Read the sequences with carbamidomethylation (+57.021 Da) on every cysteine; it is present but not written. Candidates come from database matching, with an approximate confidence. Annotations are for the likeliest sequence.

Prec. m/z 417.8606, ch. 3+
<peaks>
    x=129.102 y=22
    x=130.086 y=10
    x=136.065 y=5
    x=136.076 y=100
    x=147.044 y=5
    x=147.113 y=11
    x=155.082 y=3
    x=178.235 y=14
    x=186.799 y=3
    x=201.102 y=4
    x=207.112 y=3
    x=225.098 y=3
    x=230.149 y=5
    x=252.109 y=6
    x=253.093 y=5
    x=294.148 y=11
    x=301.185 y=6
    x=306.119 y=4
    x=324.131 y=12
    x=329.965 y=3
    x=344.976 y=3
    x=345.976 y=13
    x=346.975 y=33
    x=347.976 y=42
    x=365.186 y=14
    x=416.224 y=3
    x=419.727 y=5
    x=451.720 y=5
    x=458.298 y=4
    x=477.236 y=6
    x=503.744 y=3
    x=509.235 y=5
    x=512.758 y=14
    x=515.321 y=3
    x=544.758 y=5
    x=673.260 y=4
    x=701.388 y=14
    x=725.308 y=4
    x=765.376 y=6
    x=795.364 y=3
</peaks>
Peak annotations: y1 = 147.113; y2 = 294.148; y3 = 365.186; y7 = 765.376; y8^2+ = 451.720; y9^2+ = 509.235; y10^2+ = 544.758; b6 = 673.260; y1-H2O = 129.102; y1-NH3 = 130.086; y2-CH4SO = 230.149; y3-CH4SO = 301.185; y5-CH4SO = 515.321; y7-CH4SO = 701.388; y8-CH4SO^2+ = 419.727; y9-CH4SO^2+ = 477.236; y10-CH4SO^2+ = 512.758; a2 = 207.112; internal DH-CO = 225.098; internal DH = 253.093; internal ADH = 324.131; imm Y = 136.076
Ranked matches:
- YADHGETLAM[+15.9949]K | 99%
Modified residues: oxidation on M10; Chemical formula: C53H82N14O19S; Theoretical neutral mass: 1250.5601 Da; Cleavages seen: 8 of 10; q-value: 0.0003; Protein match: N-alpha-acetyltransferase 15, NatA auxiliary subunit-like isoform X1 (LOC113500141, A0A7E5W8V7); Precursor neutral mass: 1250.560 Da

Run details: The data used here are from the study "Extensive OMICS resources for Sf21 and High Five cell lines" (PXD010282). Species in the dataset: Spodoptera frugiperda and Trichoplusia ni. Sample conditions: strain: High Five; material: cells; extract: tryptic peptides, high pH reversed-phase prefractionated; method: MaxQuant Andromeda peak list, HCD FTMS. Cleaved with trypsin. Charge deconvolution was applied to those fragments whose charge was readable.